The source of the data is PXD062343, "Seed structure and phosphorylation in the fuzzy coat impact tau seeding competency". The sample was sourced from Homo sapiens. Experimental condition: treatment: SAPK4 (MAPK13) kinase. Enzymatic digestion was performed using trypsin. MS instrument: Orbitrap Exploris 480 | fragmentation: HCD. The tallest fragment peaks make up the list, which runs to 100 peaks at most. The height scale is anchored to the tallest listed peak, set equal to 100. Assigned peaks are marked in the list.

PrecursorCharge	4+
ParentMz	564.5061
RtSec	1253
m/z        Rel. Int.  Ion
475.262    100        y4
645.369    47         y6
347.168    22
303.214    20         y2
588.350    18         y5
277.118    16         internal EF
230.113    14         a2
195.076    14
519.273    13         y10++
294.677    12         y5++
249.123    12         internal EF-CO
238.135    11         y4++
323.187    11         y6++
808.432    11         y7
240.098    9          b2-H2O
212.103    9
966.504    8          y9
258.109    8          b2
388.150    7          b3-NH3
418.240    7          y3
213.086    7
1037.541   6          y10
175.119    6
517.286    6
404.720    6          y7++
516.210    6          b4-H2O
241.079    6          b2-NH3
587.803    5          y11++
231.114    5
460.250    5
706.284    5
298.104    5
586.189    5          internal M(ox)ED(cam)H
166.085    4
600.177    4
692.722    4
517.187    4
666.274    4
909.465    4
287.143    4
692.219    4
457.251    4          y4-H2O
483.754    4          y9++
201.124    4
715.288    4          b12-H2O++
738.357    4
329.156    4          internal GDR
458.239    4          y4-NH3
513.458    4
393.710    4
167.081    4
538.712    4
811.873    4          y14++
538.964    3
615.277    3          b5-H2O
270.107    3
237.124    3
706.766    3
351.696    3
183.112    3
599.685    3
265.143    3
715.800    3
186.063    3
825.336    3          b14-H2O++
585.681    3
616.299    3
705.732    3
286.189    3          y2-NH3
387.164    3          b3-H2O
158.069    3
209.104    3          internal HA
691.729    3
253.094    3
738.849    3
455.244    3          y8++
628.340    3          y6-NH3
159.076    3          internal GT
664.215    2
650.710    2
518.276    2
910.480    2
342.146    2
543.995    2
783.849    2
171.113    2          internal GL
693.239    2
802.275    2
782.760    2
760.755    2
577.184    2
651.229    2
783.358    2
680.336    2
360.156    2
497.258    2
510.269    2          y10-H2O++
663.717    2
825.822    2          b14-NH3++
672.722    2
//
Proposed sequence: QEFEVM(ox)ED(cam)HAGTYGLGDRK
How sure: 45%
Alternative assignments: QEFEVM(ox)E(cam)DHAGTYGLGDRK [30%]